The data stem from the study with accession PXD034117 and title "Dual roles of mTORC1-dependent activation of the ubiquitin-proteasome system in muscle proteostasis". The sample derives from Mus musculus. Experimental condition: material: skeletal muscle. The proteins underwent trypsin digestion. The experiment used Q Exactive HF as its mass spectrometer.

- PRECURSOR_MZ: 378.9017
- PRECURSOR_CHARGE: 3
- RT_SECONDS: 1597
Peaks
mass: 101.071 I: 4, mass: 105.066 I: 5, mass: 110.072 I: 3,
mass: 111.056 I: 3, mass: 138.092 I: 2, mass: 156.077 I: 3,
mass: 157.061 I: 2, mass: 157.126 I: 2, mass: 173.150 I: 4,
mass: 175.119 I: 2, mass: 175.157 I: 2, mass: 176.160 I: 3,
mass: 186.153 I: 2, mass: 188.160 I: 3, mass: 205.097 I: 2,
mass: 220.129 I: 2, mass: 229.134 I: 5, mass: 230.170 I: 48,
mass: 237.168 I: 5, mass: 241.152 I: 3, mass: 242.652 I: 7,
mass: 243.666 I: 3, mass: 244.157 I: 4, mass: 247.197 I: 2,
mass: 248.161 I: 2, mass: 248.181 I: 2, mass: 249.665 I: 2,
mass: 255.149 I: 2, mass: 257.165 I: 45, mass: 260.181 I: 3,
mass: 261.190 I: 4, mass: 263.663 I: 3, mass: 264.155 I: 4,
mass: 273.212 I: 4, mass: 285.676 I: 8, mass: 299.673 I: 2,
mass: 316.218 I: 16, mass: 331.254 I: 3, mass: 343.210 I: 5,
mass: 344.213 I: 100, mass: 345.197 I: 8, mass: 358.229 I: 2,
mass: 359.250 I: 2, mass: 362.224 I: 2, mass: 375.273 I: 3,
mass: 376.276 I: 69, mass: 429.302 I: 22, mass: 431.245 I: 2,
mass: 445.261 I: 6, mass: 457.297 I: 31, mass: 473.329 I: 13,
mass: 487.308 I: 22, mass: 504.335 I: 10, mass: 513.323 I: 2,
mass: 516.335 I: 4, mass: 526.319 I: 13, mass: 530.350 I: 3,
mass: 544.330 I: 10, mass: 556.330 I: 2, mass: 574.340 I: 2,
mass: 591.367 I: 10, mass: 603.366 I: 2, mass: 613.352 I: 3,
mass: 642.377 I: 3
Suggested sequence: [TMT6plex]-GISGSAGK[TMT6plex], probable, 95%
PTMs: a TMT 6/10/11-plex tag on the N-terminus and a TMT 6/10/11-plex tag on K8
Formula: C43[13C]8H89N11[15N]2O15
Mass error: +2.0 ppm
Cleavages seen: 4 of 7
From protein: Guanine nucleotide-binding protein subunit beta-like protein 1 (Gnb1l, Q9EQ15)
Organism: Mus musculus
Observed mass: 1133.683 Da
Residues the ladder does not order: G1-S3, A6-G7
Marked peaks: {"376.276": "y1+", "504.335": "y3+", "591.367": "y4+", "487.308": "b3+", "544.330": "b4+", "359.250": "y1-NH3+", "244.157": "y3-NH3++", "574.340": "y4-NH3+", "526.319": "b4-H2O+", "613.352": "b5-H2O+", "516.335": "a4+", "230.170": "whole tag"}